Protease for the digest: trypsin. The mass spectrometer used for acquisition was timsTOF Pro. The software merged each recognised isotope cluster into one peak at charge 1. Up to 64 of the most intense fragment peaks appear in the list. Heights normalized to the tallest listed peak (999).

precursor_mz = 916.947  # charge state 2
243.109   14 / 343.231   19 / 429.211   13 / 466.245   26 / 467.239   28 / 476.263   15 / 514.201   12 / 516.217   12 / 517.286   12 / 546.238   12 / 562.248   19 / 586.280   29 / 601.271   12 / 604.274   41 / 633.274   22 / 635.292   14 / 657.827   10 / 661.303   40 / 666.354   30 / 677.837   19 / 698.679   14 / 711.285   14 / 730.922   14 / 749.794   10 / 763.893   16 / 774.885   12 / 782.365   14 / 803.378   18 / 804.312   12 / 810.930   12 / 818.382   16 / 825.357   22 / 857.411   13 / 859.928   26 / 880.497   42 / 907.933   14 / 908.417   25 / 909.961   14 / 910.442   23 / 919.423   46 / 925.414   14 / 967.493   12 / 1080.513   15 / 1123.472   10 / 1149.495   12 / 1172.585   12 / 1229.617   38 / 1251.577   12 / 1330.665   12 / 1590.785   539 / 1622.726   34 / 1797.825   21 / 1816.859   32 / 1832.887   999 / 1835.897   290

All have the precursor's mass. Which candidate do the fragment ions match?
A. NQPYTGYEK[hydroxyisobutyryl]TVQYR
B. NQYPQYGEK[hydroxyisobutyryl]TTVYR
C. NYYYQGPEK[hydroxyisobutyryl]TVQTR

Answer: A
A count of matched b and y ions gives 11 for A, 4 for B and 1 for C.

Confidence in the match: 0.90
Identified fragments: 243.109 = b2, 466.245 = y3, 604.274 = b5, 661.303 = b6, 666.354 = y5, 859.928 = y13++, 880.497 = y6, 907.933 = precursor-H2O++, 908.417 = precursor-NH3++, 1172.585 = y8, 1229.617 = y9, 1251.577 = b10-NH3, 1330.665 = y10, 1590.785 = y12, 1832.887 = precursor